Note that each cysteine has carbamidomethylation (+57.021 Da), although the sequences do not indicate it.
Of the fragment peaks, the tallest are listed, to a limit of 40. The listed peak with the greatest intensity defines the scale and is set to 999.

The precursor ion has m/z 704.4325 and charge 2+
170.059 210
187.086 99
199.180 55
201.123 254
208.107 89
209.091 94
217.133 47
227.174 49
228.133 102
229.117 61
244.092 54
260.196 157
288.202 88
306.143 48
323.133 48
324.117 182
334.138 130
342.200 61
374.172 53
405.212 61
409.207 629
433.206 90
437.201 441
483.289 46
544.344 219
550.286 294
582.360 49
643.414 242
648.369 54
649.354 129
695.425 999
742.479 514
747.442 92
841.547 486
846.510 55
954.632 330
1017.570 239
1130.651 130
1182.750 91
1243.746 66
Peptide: QPDILVVVGNILK
Match confidence: confident, 99%
Alternative assignments: none in contention
Modifications: none
Chemical formula: C65H114N16O18
Monoisotopic mass: 1406.8497 Da
Share of listed intensity explained: 77%
Cleavages seen: 7 of 12
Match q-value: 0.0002
Protein match: Metallophosphoesterase TT1561-like domain-containing protein (aq_1956, O67769)
Organism: Aquifex aeolicus
Fragment annotation: {"parent-H2O++": 695.425, "y7": 742.479, "y8": 841.547, "b4-NH3": 437.201, "y9": 954.632, "b5-NH3": 550.286, "internal DI-CO": 201.123, "y6": 643.414, "b10-H2O": 1017.570, "y5": 544.344, "b3-NH3": 324.117, "y2": 260.196, "b11-H2O": 1130.651, "b6-NH3": 649.354, "internal NI": 228.133, "b2-NH3": 209.091, "b7-H2O": 747.442, "y11": 1182.750, "b2-H2O": 208.107, "b12-H2O": 1243.746, "internal DIL": 342.200, "internal DI": 229.117, "internal IL-CO": 199.180, "b8-H2O": 846.510, "b6-H2O": 648.369, "internal IL": 227.174, "b3-H2O": 323.133}

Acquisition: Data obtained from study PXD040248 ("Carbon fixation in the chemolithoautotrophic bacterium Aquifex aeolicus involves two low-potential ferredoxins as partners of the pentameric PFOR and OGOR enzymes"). This sample is of Aquifex aeolicus origin. Proteins were subjected to digestion with trypsin. The measurements used Q Exactive as the mass spectrometer and HCD for fragmentation.